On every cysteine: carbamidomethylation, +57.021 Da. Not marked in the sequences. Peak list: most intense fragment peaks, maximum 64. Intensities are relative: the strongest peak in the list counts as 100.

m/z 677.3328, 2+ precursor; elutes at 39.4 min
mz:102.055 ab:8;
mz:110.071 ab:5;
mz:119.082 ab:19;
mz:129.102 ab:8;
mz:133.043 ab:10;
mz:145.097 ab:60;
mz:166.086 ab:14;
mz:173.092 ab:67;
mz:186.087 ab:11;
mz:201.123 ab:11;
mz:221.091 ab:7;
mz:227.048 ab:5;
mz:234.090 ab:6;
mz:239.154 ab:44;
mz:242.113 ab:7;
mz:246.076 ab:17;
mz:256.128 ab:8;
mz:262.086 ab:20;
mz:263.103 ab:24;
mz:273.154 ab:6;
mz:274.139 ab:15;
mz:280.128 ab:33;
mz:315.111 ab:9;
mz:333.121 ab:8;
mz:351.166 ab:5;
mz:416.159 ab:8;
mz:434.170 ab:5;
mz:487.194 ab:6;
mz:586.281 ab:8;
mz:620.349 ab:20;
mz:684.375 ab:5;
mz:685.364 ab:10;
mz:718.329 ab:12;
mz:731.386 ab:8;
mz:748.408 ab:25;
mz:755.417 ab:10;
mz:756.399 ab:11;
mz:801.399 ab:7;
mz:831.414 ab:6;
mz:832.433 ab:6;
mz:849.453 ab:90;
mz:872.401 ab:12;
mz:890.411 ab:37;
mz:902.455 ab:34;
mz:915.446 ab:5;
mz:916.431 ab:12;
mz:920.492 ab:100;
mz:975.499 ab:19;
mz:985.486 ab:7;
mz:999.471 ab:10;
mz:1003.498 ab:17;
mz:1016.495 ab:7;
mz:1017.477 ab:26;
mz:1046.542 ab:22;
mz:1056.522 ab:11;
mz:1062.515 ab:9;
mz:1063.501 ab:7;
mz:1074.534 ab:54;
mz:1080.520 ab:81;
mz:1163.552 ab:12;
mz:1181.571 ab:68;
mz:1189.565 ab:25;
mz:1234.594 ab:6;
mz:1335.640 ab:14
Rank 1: TATCATQRLANF
Match probability: 0.99
Monoisotopic mass: 1352.6507 Da | Explained intensity: 74% | Neutral mass: 1352.651 Da | Order taken from the database: T1-A2
Ions assigned:
- 166.086: y1 +F
- 280.128: y2 +N
- 351.166: y3 +A
- 620.349: y5 +RL
- 748.408: y6 +Q
- 849.453: y7 +T
- 920.492: y8 +A
- 1080.520: y9 +C
- 1181.571: y10 +T
- 173.092: b2 +TA
- 274.139: b3 +T
- 434.170: b4 +C
- 890.411: b8
- 1003.498: b9 +L
- 1074.534: b10 +A
- 263.103: y2-NH3
- 731.386: y6-NH3
- 832.433: y7-NH3
- 1062.515: y9-H2O
- 1063.501: y9-NH3
- 1163.552: y10-H2O
- 1234.594: y11-H2O
- 256.128: b3-H2O
- 416.159: b4-H2O
- 487.194: b5-H2O
- 872.401: b8-H2O
- 985.486: b9-H2O
- 1056.522: b10-H2O
- 586.281: b11-NH3(2+)
- 145.097: a2
- 975.499: a9
- 1046.542: a10
- 186.087: AN internal
- 234.090: TC-CO internal
- 262.086: TC internal
- 315.111: ATC-H2O internal
- 333.121: ATC internal
- 133.043: immonium C(cam)

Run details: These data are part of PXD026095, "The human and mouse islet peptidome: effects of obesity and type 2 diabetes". Species in the dataset: Homo sapiens and Mus musculus. Enzyme: none (no digestion step). Instrument = Q Exactive.